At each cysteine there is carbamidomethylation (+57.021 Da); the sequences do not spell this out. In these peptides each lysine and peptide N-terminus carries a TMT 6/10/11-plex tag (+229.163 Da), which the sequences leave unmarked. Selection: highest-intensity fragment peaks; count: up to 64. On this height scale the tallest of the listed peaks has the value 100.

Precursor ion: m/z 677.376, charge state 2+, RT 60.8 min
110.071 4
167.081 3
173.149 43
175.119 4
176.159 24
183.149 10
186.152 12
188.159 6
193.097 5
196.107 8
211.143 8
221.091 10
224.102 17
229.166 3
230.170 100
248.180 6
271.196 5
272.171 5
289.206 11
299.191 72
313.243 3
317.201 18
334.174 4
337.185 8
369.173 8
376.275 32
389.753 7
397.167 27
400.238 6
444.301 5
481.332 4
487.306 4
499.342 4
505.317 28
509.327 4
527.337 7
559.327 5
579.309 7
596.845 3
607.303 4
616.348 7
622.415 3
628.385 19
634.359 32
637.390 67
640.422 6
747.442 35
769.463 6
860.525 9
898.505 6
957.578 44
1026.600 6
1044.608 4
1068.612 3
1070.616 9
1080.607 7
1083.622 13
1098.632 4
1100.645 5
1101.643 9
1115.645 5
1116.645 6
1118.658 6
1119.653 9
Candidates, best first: {"S[+79.9663]PILEEK": "confident, 99%"}
Modifications: phosphorylation on S1
Calculated mass: 1352.7358 Da
Explained intensity: 42%
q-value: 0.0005
Source protein: Nucleosome-remodeling factor subunit BPTF (BPTF, Q12830)
Precursor neutral mass: 1352.737 Da
Identified fragments:
| m/z | ion |
|---|---|
| 230.170 | whole tag |
| 369.173 | a1 |
| 376.275 | y1 |
| 397.167 | b1 |
| 487.306 | y2-H2O |
| 505.317 | y2 |
| 509.327 | b3-H3PO4 |
| 579.309 | a3 |
| 607.303 | b3 |
| 616.348 | y3-H2O |
| 622.415 | b4-H3PO4 |
| 628.385 | precursor-H3PO4++ |
| 634.359 | y3 |
| 747.442 | y4 |
| 860.525 | y5 |
| 957.578 | y6 |

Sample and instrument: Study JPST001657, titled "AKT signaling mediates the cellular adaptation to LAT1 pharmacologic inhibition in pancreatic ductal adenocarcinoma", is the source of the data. The sample analysed here came from Homo sapiens. For digestion, trypsin was used. What were the spectra measured on? Q Exactive.